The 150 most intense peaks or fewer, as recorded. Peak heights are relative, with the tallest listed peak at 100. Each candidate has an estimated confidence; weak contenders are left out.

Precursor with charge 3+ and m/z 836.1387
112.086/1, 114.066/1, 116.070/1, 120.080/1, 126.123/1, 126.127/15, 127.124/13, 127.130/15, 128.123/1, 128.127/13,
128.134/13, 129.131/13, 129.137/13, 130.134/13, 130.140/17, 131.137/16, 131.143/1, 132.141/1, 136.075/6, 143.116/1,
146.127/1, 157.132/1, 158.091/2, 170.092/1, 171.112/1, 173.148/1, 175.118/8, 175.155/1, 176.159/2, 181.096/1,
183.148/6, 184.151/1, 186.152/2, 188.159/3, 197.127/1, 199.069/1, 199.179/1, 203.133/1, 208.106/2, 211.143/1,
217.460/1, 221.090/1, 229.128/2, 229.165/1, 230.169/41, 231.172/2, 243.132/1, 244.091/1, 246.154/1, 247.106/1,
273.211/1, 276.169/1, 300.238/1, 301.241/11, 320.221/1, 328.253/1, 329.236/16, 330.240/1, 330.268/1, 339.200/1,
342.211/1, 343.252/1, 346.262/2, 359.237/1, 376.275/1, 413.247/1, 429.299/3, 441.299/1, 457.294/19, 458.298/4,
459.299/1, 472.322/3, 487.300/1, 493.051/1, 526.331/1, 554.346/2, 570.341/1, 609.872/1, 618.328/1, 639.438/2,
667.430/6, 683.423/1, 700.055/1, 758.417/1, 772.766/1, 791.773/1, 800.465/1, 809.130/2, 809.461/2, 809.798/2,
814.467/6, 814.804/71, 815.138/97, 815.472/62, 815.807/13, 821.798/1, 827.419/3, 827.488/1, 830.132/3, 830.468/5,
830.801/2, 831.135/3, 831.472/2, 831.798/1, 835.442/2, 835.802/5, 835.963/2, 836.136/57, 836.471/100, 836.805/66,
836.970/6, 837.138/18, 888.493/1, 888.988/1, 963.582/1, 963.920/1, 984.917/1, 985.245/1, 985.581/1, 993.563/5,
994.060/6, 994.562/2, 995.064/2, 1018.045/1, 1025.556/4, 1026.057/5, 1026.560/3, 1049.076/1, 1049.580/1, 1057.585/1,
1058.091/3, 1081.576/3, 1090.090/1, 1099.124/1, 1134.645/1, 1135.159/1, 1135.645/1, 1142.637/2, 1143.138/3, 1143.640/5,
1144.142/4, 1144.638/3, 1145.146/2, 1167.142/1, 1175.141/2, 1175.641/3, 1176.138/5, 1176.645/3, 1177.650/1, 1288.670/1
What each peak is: precursor(3+) isotope = 836.471, precursor-CH4SO(3+) isotope = 815.138, precursor-CH4SO(3+) = 814.804, precursor(3+) 2nd isotope = 836.805, precursor-CH4SO(3+) 2nd isotope = 815.472, precursor(3+) = 836.136, cleaved tag = 230.169, b(2) = 457.294, precursor(3+) 3rd isotope = 837.138, tag reporter = 130.140, tag reporter = 131.137, b(1) = 329.236, tag reporter = 127.130, tag reporter = 126.127, tag reporter = 128.134, precursor-CH4SO(3+) 3rd isotope = 815.807, tag reporter = 127.124, tag reporter = 130.134, tag reporter = 129.137, tag reporter = 128.127, tag reporter = 129.131, a(1) = 301.241, y(1) = 175.118, y(16)-CH4SO(2+) isotope = 994.060, immonium Y = 136.075, b(4) = 667.430, precursor-NH3(3+) = 830.468, y(16)(2+) isotope = 1026.057, y(16)-CH4SO(2+) = 993.563, b(2) isotope = 458.298, y(16)(2+) = 1025.556, y(16)(2+) 2nd isotope = 1026.560, a(2) = 429.299, precursor-H2O(3+) = 830.132, y(4) = 472.322, precursor-NH3(3+) 2nd isotope = 831.135, cleaved tag isotope = 231.172, precursor-NH3(3+) 3rd isotope = 831.472, precursor-NH3(3+) isotope = 830.801, y(16)-CH4SO(2+) 3rd isotope = 995.064, y(2)-NH3 = 229.128, y(16)-CH4SO(2+) 2nd isotope = 994.562, b(3) = 554.346, a(4) = 639.438, y(1)-NH3 = 158.091, b(1) isotope = 330.240, b(10) = 1288.670, y(3) = 359.237, y(2) = 246.154, tag reporter = 126.123, b(2) 2nd isotope = 459.299, b(14)(2+) = 1018.045, y(8)(2+) = 609.872, int. QPI = 339.200, tag reporter = 128.123, tag reporter = 131.143, immonium R-NH3 = 112.086, y(3)-NH3 = 342.211, tag reporter isotope = 132.141
Best candidate: (tmt)-VQPIYGGTNEIM(ox)K(tmt)ELIAR (prob. 0.99)
Elemental formula: C106[13C]8H190N26[15N]2O32S | Precursor mass error: -3.5 ppm | Intensity explained: 86% | Cleavages seen: 9 of 17 | Observed mass: 2505.394 Da

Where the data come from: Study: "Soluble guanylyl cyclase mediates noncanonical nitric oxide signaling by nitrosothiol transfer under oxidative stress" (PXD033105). The study's record names Mus musculus and Rattus norvegicus. Digestion of the proteins employed trypsin. Analysis was carried out on Q Exactive HF.